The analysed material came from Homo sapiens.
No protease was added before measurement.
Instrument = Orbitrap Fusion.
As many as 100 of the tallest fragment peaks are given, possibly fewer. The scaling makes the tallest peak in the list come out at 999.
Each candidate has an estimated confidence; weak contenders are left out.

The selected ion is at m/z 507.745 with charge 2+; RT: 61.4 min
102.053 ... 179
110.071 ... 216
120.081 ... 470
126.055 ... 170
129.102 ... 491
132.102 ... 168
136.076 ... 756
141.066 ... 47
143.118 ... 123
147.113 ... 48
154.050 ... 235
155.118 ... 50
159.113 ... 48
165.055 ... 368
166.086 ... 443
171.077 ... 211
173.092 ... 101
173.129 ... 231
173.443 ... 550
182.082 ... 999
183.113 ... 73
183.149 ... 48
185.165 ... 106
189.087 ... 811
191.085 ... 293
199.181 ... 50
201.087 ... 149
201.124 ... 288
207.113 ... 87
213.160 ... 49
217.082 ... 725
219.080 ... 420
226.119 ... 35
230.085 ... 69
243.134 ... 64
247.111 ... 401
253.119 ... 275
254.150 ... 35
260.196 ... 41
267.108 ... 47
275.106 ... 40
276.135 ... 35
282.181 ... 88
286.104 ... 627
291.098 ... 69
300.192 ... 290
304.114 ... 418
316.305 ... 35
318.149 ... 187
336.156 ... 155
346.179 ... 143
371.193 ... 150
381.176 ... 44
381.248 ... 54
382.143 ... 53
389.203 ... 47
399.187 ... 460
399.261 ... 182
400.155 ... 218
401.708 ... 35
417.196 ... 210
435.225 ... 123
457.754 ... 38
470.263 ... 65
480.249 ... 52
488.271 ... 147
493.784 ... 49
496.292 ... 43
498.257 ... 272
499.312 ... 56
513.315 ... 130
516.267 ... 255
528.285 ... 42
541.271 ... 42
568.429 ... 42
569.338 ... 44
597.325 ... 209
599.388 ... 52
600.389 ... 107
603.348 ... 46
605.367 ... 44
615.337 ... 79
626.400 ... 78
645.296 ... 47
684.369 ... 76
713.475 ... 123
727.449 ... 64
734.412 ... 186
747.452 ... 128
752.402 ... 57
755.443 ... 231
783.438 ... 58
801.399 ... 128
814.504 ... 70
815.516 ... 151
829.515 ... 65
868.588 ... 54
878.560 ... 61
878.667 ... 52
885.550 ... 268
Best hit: SESLVVM(+15.99)AY (0.99)
Formula: C44H71N9O16S; Calculated mass: 1013.4739 Da; Intensity explained: 46%; Backbone bonds with an ion: 7 of 8; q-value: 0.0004; Protein: Metaxin-3 (MTX3, Q5HYI7)
Assigned peaks: y1 (182.08), y2 (253.12), y3 (400.16), b2 (217.08), b3 (304.11), b4 (417.20), b5 (516.27), b6 (615.34), y3-CH4SO (336.16), y3-H2O (382.14), y4-CH4SO (435.23), y7-CH4SO (734.41), b3-H2O (286.10), b4-H2O (399.19), b5-H2O (498.26), b6-H2O (597.33), a2 (189.09), a4 (389.20), a5 (488.27), internal-SLV-H2O (282.18), internal-SLV (300.19), internal-VM(+15.99)A (318.15), internal-VVM(+15.99) (346.18), internal-SLVV (399.26), Y immonium (136.08)